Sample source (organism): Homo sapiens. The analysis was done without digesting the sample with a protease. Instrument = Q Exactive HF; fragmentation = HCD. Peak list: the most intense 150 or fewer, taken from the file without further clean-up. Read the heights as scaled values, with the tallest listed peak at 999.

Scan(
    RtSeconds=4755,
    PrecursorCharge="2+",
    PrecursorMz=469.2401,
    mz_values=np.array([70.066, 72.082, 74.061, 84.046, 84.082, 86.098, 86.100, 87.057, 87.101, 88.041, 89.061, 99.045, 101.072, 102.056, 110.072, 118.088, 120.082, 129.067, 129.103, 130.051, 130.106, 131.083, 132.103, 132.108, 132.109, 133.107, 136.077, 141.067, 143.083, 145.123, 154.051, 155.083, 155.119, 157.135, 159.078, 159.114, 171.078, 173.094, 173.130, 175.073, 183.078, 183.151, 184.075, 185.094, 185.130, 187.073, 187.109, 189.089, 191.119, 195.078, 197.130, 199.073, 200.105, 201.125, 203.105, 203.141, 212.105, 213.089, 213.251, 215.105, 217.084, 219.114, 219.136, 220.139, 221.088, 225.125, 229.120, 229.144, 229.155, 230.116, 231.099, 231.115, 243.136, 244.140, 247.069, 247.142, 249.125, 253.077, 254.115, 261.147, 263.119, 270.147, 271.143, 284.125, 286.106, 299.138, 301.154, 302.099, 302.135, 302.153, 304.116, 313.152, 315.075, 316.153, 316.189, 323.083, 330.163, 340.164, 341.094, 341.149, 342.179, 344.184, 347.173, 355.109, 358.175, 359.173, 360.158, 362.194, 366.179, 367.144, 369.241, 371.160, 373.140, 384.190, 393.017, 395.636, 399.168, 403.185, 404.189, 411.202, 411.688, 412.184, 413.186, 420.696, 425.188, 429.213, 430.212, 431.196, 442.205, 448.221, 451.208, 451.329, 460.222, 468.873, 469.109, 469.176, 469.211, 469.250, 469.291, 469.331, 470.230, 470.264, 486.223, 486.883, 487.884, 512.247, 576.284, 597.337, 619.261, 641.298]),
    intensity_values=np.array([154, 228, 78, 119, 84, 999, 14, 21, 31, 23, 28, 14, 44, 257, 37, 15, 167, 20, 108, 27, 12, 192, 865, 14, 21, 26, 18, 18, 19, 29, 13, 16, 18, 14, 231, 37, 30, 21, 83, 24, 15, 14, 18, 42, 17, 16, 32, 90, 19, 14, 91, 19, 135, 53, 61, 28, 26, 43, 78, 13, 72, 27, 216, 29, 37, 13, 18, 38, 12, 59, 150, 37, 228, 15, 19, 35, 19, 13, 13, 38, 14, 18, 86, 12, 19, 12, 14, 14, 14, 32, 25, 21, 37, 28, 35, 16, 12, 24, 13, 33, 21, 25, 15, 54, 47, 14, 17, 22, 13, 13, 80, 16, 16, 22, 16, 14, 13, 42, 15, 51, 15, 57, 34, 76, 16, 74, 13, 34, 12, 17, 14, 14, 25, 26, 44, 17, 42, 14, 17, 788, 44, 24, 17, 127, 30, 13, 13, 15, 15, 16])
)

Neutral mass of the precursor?
936.466 Da, from (m/z − 1.00728) × 2.

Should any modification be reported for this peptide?
None.

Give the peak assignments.
132.10 (y1 +L) | 261.15 (y2 +E) | 362.19 (y3 +T) | 159.08 (b2 +SA) | 230.12 (b3 +A) | 358.18 (b4 +Q) | 429.21 (b5 +A) | 576.28 (b6 +F) | 243.14 (y2-H2O) | 344.18 (y3-H2O) | 141.07 (b2-H2O) | 212.11 (b3-H2O) | 340.16 (b4-H2O) | 341.15 (b4-NH3) | 411.20 (b5-H2O) | 412.18 (b5-NH3) | 131.08 (a2) | 143.08 (internal AA) | 191.12 (internal AF-CO) | 200.11 (internal AQ) | 203.11 (internal TE-CO) | 213.09 (internal TE-H2O) | 219.11 (internal AF) | 231.10 (internal TE) | 231.12 (internal FT-H2O) | 249.13 (internal FT) | 271.14 (internal AAQ) | 342.18 (internal AAQA) | 347.17 (internal QAF) | 448.22 (internal QAFT) | 74.06 (immonium T) | 84.05 (immonium E-H2O) | 86.10 (immonium L/I) | 101.07 (immonium Q) | 102.06 (immonium E) | 120.08 (immonium F) | 87.10 (immonium L/I isotope) | 133.11 (y1 isotope) | 244.14 (y2-H2O isotope) | 359.17 (b4 isotope) | 413.19 (b5-NH3 isotope) | 430.21 (b5 isotope)

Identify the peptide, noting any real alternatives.
SAAQAFTEL
Confidence: very high, 99%